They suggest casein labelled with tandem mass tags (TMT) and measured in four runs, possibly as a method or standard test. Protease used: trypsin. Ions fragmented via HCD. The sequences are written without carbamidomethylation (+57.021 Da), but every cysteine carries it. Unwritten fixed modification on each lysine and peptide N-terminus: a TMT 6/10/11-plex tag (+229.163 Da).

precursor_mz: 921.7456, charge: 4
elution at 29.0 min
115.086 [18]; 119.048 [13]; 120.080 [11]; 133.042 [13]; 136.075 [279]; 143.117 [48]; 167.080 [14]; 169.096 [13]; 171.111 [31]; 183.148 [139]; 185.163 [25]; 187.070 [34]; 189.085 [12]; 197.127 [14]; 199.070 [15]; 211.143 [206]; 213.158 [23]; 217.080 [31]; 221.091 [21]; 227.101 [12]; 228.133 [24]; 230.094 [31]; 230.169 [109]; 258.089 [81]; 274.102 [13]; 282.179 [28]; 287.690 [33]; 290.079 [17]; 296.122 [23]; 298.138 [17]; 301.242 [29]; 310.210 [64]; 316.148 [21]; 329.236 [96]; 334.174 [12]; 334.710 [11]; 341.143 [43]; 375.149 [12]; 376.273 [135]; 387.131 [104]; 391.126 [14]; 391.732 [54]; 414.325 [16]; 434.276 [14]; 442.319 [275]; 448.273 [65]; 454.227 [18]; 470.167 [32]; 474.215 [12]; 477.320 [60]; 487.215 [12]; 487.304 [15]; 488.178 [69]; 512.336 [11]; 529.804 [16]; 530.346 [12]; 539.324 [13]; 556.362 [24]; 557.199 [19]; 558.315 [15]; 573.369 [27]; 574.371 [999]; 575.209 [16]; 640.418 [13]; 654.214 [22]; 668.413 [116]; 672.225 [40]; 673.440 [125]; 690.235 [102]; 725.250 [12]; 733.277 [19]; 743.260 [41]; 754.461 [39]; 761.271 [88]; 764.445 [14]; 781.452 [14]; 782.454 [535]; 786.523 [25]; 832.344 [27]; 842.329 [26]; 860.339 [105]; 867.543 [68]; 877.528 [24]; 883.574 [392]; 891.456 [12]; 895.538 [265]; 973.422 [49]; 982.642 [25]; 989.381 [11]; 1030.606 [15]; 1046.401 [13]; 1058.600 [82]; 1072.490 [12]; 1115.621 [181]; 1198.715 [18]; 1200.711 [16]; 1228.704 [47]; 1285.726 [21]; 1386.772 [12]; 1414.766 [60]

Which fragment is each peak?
{"Imm-C(cam)": 133.042, "Imm-Y": 136.075, "int. GI-CO": 143.117, "int. GI": 171.111, "int. LP-CO": 183.148, "int. VL-CO": 185.163, "int. GE": 187.070, "int. TS": 189.085, "int. VP": 197.127, "int. SE-H2O": 199.070, "int. LP": 211.143, "int. VL": 213.158, "int. SE": 217.080, "int. YG": 221.091, "int. PE": 227.101, "int. NI": 228.133, "int. PC-CO": 230.094, "whole tag": 230.169, "int. PC": 258.089, "int. SDA": 274.102, "y3^2": 287.690, "int. CE": 290.079, "int. VSE-H2O": 298.138, "a1": 301.242, "int. VPL": 310.210, "int. VSE": 316.148, "b1": 329.236, "int. IYG": 334.174, "int. PEN": 341.143, "int. TSDA": 375.149, "y1": 376.273, "int. EPC": 387.131, "int. CET": 391.126, "a2": 414.325, "b2": 442.319, "int. LPEN": 454.227, "y2": 477.320, "int. PCET": 488.178, "y3-H2O": 556.362, "y3": 574.371, "int. PCETS": 575.209, "a4": 640.418, "b4": 668.413, "y4": 673.440, "int. PCETSD": 690.235, "a5": 754.461, "b5-H2O": 764.445, "b5": 782.454, "y5": 786.523, "a6": 867.543, "b6-H2O": 877.528, "y6": 883.574, "b6": 895.538, "y7": 982.642, "a7": 1030.606, "b7": 1058.600, "b8": 1115.621, "y9": 1198.715, "a9": 1200.711, "b9": 1228.704, "b10": 1285.726, "a11": 1386.772, "b11": 1414.766}

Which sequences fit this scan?
1. VLPENIYGIGEPCETSDAVLVSEVPLVPTK (99%)

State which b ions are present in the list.
b1, b2, b4, b5, b6, b7, b8, b9, b10 and b11.

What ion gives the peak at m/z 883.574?
m/z 883.574 is y6: the last 6 residues (PLVPTK), charge 1+.

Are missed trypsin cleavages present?
No site was missed.